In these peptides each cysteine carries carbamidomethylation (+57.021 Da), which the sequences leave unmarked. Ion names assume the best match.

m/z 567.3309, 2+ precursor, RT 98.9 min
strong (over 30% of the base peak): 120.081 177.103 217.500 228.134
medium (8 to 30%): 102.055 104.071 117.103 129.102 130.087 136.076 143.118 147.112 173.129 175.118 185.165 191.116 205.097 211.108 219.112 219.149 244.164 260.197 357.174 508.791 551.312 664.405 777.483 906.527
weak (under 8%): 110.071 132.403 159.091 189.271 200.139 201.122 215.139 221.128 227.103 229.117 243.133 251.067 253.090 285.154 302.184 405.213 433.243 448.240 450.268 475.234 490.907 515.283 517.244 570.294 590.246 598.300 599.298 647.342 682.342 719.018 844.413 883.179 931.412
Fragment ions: y1 +K at 147.112, y2 +L at 260.197, y3 +W(+3.99) at 450.268, y4 +T at 551.312, y5 +I at 664.405, y6 +I at 777.483, y7 +E at 906.527, b2 +VQ at 228.134, b3 +E at 357.174, y1-H2O at 129.102, y1-NH3 at 130.087, y3-NH3 at 433.243, y8-H2O^2 at 508.791, b2-NH3 at 211.108, a2 at 200.139, internal ITW(+3.99) at 405.213, imm E at 102.055, imm W at 159.091
Top hit: VQEIITW(+3.99)LK
Confidence in the match: 90%
Formula: C53H88N12O15
Calculated mass: 1132.6492 Da
Error: -1.7 ppm
Share of listed intensity explained: 33%
Cleavages seen: 7 of 8
Protein: 5'-3' exoribonuclease 1 (XRN1, Q8IZH2)
Location: 1027-1035

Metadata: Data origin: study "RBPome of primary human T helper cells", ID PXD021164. Sample origin: Homo sapiens. Recorded for this sample: material: CD4+ T helper cells (TH0 culture); treatment: UV crosslinking; extract: oligo-dT RNA interactome capture eluate, RNase treated. Cleaved with trypsin. Run on Q Exactive HF, fragmented with HCD.